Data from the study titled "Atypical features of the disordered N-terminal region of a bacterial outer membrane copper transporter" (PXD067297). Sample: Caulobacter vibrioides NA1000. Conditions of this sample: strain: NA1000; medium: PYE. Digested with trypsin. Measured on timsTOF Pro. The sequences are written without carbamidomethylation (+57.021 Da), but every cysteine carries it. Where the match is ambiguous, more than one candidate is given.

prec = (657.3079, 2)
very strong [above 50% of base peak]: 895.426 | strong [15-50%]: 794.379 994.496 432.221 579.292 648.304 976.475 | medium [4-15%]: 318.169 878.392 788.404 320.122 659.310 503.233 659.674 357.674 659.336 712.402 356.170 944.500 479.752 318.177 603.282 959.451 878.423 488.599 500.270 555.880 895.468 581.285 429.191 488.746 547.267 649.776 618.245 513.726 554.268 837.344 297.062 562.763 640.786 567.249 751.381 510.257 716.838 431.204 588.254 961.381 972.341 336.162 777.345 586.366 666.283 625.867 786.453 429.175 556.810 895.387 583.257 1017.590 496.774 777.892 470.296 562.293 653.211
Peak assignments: y8 895.426 | y7 794.379 | y9 994.496 | y4 432.221 | y5 579.292 | parent-H2O^2 648.304 | y8-NH3 878.392 | b3 320.122 | y3 318.177 | y9-H2O^2 488.746
Match: DGFVTNTFNGNK
Match confidence: 99%
Modifications: none; Chemical formula: C57H84N16O20; Calculated monoisotopic mass: 1312.6048 Da; Precursor error: -2.7 ppm; Share of listed intensity explained: 44%; Cleavages seen: 6 of 11; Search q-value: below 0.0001; Observed mass: 1312.601 Da; Stretches of unproven order: D1-F3, N6-T7, G10-K12